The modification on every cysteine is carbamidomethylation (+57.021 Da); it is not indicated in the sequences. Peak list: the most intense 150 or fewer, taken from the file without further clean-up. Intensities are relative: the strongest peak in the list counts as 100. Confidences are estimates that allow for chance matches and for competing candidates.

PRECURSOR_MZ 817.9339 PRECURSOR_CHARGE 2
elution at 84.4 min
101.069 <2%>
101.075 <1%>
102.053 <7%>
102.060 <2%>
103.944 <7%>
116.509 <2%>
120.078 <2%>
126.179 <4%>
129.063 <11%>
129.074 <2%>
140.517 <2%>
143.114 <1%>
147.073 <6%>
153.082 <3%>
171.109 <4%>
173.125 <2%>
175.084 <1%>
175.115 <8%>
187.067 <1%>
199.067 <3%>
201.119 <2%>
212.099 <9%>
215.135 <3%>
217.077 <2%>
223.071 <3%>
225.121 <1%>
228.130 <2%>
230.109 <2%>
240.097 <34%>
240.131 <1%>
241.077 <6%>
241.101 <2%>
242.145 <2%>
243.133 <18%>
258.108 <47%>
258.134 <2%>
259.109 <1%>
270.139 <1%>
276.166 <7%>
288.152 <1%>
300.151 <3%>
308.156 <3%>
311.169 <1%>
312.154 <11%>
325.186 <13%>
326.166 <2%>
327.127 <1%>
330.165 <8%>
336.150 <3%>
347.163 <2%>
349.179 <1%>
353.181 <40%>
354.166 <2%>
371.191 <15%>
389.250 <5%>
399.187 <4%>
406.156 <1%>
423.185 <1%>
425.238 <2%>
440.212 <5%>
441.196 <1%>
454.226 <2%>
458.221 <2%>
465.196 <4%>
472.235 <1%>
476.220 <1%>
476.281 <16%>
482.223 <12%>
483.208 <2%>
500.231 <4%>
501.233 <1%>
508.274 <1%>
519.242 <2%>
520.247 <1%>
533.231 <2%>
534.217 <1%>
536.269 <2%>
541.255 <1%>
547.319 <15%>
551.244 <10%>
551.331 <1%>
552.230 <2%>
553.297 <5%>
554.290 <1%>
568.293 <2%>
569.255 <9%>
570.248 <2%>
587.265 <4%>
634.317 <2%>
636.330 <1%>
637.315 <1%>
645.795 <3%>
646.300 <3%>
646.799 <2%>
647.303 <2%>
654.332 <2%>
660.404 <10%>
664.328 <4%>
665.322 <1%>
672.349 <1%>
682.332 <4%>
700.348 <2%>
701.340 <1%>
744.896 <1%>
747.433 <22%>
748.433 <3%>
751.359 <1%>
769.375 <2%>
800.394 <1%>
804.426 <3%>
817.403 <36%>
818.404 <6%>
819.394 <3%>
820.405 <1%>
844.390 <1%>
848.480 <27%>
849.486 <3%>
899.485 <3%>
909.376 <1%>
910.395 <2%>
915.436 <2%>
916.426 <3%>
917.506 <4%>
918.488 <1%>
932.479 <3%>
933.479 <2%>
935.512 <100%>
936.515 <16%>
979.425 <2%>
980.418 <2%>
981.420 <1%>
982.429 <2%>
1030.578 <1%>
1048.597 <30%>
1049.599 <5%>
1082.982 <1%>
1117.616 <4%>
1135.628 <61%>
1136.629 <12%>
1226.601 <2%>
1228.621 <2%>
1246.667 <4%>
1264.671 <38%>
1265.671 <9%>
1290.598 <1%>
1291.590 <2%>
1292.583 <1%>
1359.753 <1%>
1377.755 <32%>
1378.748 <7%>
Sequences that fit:
1. EQLESISTSLASLTR: 0.99
Modifications: none
Elemental formula: C68H119N19O27
Calculated mass: 1633.8523 Da
Intensity explained: 69%
Bonds covered: 12 of 14
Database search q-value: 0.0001
Order not fixed by the main ion series: E1-Q2, T14-R15
Ions assigned:
a1: 102.05
internal LE-H2O: 225.12
b2-H2O: 240.10
b2-H2O isotope: 241.10
internal LE: 243.13
b2: 258.11
b2 isotope: 259.11
y2: 276.17
internal LES-H2O: 312.15
internal LES: 330.17
b3-H2O: 353.18
b3-NH3: 354.17
b3: 371.19
y3: 389.25
internal QLES: 458.22
y4: 476.28
b4-H2O: 482.22
b4-NH3: 483.21
b4: 500.23
b4 isotope: 501.23
y5: 547.32
b5-H2O: 569.26
b5: 587.27
y6: 660.40
b6-H2O: 682.33
b6: 700.35
y14-NH3^2: 744.90
y7: 747.43
y7 isotope: 748.43
b7-H2O: 769.38
y8: 848.48
y8 isotope: 849.49
y9-H2O: 917.51
y9-NH3: 918.49
y9: 935.51
y9 isotope: 936.52
y10-H2O: 1030.58
y10: 1048.60
y10 isotope: 1049.60
y11-H2O: 1117.62
y11: 1135.63
y11 isotope: 1136.63
y12-H2O: 1246.67
y12: 1264.67
y12 isotope: 1265.67
y13-H2O: 1359.75
y13: 1377.76
y13 isotope: 1378.75

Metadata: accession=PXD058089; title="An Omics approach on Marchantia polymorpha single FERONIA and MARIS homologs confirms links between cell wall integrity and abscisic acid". Organism(s): Marchantia polymorpha. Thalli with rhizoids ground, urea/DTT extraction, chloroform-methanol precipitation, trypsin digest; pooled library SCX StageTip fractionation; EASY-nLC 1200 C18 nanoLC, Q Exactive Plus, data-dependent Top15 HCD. Sample conditions: run type: fraction series; material: thallus with rhizoids; pooled conditions: Tak-1, Tak-2, Mpfer-1, Mpmri-1; extract: strong cation exchange fractionation; fraction: SCX fraction 6. Proteins were cut into peptides with trypsin. MS instrument: Q Exactive Plus | fragmentation: HCD.